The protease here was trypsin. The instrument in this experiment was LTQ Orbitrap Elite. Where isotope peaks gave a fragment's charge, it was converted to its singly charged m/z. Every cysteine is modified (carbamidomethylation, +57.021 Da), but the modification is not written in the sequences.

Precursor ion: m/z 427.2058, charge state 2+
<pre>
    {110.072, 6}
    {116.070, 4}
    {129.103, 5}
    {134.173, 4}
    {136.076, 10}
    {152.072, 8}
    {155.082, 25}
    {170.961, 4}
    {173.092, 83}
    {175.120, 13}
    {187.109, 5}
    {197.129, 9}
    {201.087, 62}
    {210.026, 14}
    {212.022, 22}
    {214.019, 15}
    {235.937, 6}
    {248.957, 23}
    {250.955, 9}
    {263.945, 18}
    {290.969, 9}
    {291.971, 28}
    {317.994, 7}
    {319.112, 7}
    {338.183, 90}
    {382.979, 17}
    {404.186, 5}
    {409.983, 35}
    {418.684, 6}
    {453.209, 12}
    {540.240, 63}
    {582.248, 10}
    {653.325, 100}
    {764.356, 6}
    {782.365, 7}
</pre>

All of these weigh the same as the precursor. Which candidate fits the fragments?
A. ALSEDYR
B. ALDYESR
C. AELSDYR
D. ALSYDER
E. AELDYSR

Answer: C
Ion matches (b and y): 5 for A, 2 for B, 7 for C, 3 for D and 5 for E.

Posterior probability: 99%
Ions assigned: y5 (653.33); y2 (338.18); a2 (173.09); y4 (540.24); b2 (201.09); y1 (175.12); y3 (453.21); immonium Y (136.08); y6 (782.37); y6-H2O (764.36)